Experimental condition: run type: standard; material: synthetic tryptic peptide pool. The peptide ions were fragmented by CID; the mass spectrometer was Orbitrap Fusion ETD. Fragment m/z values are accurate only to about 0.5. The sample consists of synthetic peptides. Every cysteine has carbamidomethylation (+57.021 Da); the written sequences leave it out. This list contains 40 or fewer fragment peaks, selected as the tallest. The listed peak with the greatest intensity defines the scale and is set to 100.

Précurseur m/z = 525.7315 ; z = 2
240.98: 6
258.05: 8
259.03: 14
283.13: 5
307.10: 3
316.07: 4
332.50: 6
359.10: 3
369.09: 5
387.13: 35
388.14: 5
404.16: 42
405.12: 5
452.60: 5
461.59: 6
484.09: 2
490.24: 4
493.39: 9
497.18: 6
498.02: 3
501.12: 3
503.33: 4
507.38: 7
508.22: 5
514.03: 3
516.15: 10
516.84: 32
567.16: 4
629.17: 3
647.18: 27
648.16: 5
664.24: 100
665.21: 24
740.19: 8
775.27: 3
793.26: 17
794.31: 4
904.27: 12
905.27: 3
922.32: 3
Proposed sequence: AGEEPYPCK
Estimated probability: 0.99
Modified residues: only the fixed ones; Molecular formula: C45H67N11O16S; Calculated mass: 1049.4488 Da; Mass error: -0.3 ppm; Explained intensity: 77%; Observed mass: 1049.448 Da; Specificity: one end was not made by the enzyme; Residues the ladder does not order: none
Matched peaks: y2 (307.10) | y3 (404.16) | y4 (567.16) | y5 (664.24) | y6 (793.26) | y7 (922.32) | y8 2+ (490.24) | b3 (258.05) | b4 (387.13) | b5 (484.09) | b6 (647.18) | b8 (904.27) | y6-H2O (775.27) | b4-H2O (369.09) | b6-H2O (629.17) | a4 (359.10) | precursor-H2O 2+ (516.84) | b4 M+1 (388.14) | y3 M+1 (405.12) | b6 M+1 (648.16) | y5 M+1 (665.21) | y6 M+1 (794.31)